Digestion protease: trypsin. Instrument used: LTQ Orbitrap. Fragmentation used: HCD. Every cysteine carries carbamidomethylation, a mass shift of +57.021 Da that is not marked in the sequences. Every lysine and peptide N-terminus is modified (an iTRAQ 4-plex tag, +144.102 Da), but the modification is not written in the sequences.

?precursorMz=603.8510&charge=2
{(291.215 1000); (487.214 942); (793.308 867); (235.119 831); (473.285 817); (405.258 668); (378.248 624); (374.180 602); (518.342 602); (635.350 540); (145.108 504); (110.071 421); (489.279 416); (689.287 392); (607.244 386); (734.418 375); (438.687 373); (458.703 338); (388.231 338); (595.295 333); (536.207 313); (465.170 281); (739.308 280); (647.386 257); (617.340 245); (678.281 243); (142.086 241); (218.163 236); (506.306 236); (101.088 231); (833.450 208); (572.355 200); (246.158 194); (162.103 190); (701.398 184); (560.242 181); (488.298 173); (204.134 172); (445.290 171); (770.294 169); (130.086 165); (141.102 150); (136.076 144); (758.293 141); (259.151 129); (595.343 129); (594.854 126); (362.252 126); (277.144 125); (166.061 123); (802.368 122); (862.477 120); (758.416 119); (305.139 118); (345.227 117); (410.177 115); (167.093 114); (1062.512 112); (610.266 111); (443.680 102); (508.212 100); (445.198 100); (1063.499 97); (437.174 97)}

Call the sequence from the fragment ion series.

Neutral mass 1205.687 Da (precursor m/z 603.8510, 2+).

y series read C-terminus first; origin at water plus a proton (19.018):
y1 291.215: +272.197 = K(+144.10)
y2 378.248: +87.033 = S
y3 506.306: +128.058 = Q
y4 635.350: +129.044 = E
y5 734.418: +99.068 = V
y6 862.477: +128.059 = Q
From the final y ion to the full peptide (MH+): 344.22 = maybe L/I + S, or T + V, after taking off the terminal +144.10; order not shown

b ladder as read from the N-terminus, with a proton (1.007) as the base:
b1 246.158: +245.151 = T with the terminal +144.10
b2 345.227: +99.069 = V
b3 473.285: +128.058 = Q
b4 572.355: +99.070 = V
b5 701.398: +129.043 = E
From: last b ion; to: whole peptide (MH+ - H2O); difference: 487.29 = an unassigned stretch

Answer: the peptide is TVQVEQSK, with calculated mass 1205.686 Da.

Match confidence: confident
Peak annotations: y1 (291.215), y2 (378.248), y3 (506.306), y4 (635.350), y5 (734.418), y6 (862.477), b1 (246.158), b2 (345.227), b3 (473.285), b4 (572.355), b5 (701.398), y3-H2O (488.298), y3-NH3 (489.279), y4-H2O (617.340), a1 (218.163), a3 (445.290), precursor-NH3^2 (595.343), tag ion (145.108)